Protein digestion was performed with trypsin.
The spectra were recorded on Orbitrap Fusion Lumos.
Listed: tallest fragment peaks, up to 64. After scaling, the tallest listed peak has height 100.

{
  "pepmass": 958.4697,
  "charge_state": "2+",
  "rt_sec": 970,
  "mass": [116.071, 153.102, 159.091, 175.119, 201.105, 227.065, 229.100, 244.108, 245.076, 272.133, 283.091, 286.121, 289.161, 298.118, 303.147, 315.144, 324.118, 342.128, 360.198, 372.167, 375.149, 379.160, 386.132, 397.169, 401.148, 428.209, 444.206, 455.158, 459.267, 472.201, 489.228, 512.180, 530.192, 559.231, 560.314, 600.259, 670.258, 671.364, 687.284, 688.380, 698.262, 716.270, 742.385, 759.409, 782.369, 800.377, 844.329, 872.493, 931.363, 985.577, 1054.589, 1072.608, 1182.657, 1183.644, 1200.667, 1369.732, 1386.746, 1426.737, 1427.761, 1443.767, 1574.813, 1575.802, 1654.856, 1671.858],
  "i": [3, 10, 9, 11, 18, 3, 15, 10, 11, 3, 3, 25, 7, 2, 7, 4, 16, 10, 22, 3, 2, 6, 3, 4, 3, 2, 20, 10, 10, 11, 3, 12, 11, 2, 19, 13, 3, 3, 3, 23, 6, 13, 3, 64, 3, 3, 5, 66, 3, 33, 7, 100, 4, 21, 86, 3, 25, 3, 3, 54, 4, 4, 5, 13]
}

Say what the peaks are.
1072.61 [y10], 1200.67 [y11], 872.49 [y8], 759.41 [y7], 1443.77 [y13], 985.58 [y9], 1386.75 [y12], 286.12 [internal-PMG], 360.20 [y3], 1183.64 [y11-NH3], 560.31 [y5], 201.11 [internal-PM-CO], 324.12 [b3-H2O], 229.10 [internal-PM], 716.27 [b6], 1671.86 [y15], 600.26 [internal-PMGWQ], 512.18 [b5-H2O], 472.20 [internal-PMGW], 175.12 [y1], 530.19 [b5], 245.08 [b2], 459.27 [y4], 455.16 [b4-H2O], 244.11 [internal-GW], 342.13 [b3], 159.09 [imm. W], 1054.59 [y10-H2O], 289.16 [y2], 698.26 [b6-H2O], 844.33 [b7], 1182.66 [y11-H2O], 315.14 [internal-WQ], 1574.81 [y14], 742.39 [y7-NH3], 401.15 [internal-DPMG], 227.07 [b2-H2O], 272.13 [y2-NH3], 1426.74 [y13-NH3], 372.17 [internal-GWQ], 931.36 [b8], 375.15 [internal-MGW]

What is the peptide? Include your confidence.
#1 EDPMGWQSLLAQTVANR (99%)

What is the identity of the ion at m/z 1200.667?
The peak at m/z 1200.667 is assigned to y11, which represents the last 11 residues (QSLLAQTVANR), charge 1+.

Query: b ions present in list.
b2, b3, b5, b6, b7 and b8.

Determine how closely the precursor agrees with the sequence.
theoretical_mz=958.4702; error=-0.5 ppm.